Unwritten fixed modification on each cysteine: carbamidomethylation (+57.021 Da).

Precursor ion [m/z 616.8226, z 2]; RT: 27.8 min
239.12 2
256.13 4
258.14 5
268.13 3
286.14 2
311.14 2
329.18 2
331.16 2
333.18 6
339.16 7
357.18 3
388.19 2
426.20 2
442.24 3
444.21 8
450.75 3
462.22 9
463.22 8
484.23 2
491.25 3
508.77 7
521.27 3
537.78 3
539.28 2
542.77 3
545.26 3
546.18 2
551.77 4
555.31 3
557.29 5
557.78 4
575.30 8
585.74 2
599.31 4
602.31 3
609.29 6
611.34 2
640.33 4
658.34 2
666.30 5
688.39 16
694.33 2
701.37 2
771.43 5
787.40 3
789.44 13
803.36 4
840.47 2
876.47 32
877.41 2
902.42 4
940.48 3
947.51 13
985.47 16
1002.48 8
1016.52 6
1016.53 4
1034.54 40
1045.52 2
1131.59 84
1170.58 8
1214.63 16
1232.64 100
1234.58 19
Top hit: TPSASTLIEGEK
Confidence: very strong, 99%
Calculated mass: 1231.6296 Da | Precursor error: +0.9 ppm | Explained intensity: 69% | Bond coverage: 9 of 11 | Organism: Caulobacter vibrioides | Order taken from the database: G10-K12
Fragment matches: a3 at 258.14; b3-H2O at 268.13; a4 at 329.18; y3 at 333.18; b4-H2O at 339.16; b4 at 357.18; b5-H2O at 426.20; b5 at 444.21; y4 at 462.22; y10-H2O++ at 508.77; b6 at 545.26; y5-H2O at 557.29; y11-NH3++ at 557.78; y5 at 575.30; b7-H2O at 640.33; b7 at 658.34; y6 at 688.39; b8 at 771.43; y7 at 789.44; y8 at 876.47; y9 at 947.51; y10-H2O at 1016.53; y10 at 1034.54; y11 at 1131.59; prec at 1232.64

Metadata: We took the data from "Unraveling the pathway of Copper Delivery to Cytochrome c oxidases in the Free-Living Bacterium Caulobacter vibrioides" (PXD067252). The sample comes from Caulobacter vibrioides NA1000. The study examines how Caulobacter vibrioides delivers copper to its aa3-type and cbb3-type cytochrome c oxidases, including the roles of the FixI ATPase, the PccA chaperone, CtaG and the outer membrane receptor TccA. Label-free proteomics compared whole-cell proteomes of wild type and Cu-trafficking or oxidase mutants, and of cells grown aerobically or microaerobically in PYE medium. Sample details: strain: NA1000; material: whole cells. Proteins were cut into peptides with trypsin. Tandem mass spectra were obtained on timsTOF Pro.